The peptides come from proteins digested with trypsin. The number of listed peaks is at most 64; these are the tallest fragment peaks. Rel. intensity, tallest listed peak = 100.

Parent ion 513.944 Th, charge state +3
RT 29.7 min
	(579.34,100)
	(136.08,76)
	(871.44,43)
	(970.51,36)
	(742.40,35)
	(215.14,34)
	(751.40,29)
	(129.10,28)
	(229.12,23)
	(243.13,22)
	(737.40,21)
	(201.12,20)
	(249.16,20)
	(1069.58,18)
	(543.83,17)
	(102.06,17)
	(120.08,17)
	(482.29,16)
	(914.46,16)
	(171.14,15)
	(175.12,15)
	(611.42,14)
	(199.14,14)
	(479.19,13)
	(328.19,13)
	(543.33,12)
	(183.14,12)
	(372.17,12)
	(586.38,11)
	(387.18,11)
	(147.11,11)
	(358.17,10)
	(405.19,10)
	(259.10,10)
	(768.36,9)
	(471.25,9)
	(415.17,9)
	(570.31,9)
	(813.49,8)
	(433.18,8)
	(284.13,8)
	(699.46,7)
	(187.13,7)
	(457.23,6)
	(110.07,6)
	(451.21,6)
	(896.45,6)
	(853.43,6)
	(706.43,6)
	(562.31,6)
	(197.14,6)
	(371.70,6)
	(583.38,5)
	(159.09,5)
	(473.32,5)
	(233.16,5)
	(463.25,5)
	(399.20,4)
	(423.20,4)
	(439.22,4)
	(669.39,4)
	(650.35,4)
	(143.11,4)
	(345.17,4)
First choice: LEEVVVEYPIGHR
Confidence: 0.99
Modified residues: none
Theoretical neutral mass: 1538.8093 Da
Backbone bonds with an ion: 9 of 12
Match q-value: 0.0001
Measured neutral mass: 1538.810 Da
Peak labels: {"102.06": "immonium E", "110.07": "immonium H", "136.08": "immonium Y", "175.12": "y1", "199.14": "int(VV)", "201.12": "int(EV-CO)", "215.14": "a2", "229.12": "int(EV)", "243.13": "b2", "328.19": "int(EVV)", "371.70": "y6++", "372.17": "b3", "457.23": "int(EEVV)", "471.25": "b4", "482.29": "y4", "562.31": "y5-NH3", "570.31": "b5", "579.34": "y5", "669.39": "b6", "742.40": "y6", "853.43": "y7-H2O", "871.44": "y7", "970.51": "y8", "1069.58": "y9"}